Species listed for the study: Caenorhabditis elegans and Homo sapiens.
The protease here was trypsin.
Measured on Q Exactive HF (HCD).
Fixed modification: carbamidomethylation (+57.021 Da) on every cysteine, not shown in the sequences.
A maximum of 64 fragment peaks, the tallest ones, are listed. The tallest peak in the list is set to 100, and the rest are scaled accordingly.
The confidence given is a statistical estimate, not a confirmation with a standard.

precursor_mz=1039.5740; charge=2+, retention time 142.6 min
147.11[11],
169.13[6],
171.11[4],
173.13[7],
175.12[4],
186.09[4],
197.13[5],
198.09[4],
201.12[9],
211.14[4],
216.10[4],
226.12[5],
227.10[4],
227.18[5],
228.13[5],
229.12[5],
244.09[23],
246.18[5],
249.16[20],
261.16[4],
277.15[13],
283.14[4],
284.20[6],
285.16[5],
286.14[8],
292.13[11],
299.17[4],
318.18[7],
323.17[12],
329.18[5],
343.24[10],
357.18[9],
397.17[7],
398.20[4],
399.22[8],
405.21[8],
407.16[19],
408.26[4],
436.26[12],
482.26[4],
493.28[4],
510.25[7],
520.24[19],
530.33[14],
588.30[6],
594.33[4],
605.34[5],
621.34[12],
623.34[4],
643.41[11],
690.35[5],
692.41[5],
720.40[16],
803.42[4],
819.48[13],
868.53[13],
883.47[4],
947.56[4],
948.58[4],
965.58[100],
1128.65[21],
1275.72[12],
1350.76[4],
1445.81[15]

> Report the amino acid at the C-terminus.
Lysine (K).

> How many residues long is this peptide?
18 residues in total.

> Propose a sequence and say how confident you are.
LYQDIGLFYPPQIGQVVK (prob. 0.99)

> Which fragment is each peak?
y(1) +K (147.11) | y(2) +V (246.18) | y(5) +GQV (530.33) | y(6) +I (643.41) | y(8) +PQ (868.53) | y(9) +P (965.58) | y(10) +Y (1128.65) | y(11) +F (1275.72) | y(13) +GL (1445.81) | b(2) +LY (277.15) | b(3) +Q (405.21) | b(4) +D (520.24) | b(6) +IG (690.35) | b(7) +L (803.42) | a(2) (249.16) | int. IG (171.11) | int. GQ (186.09) | int. DI-28 (201.12) | int. QD-28 (216.10) | int. PQ (226.12) | int. QV (228.13) | int. DI (229.12) | int. QD (244.09) | int. LF (261.16) | int. IGL (284.20) | int. GQV (285.16) | int. DIG (286.14) | int. YQ (292.13) | int. QIG (299.17) | int. GLF (318.18) | int. PPQ (323.17) | int. QDI (357.18) | int. DIGL (399.22) | int. YQD (407.16) | int. PPQI (436.26) | int. PPQIG (493.28) | int. PPQIGQ (621.34)

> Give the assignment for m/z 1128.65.
It is y(10) at m/z 1128.65: the last 10 residues (YPPQIGQVVK), charge 1+.

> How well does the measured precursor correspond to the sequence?
The expected m/z is 1039.5697, making the error +4.2 ppm.

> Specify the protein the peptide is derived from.
Pescadillo homolog (lpd-7, Q95Y89, Caenorhabditis elegans), residues 238 to 255.

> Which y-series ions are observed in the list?
y1, y2, y5, y6, y8, y9, y10, y11 and y13.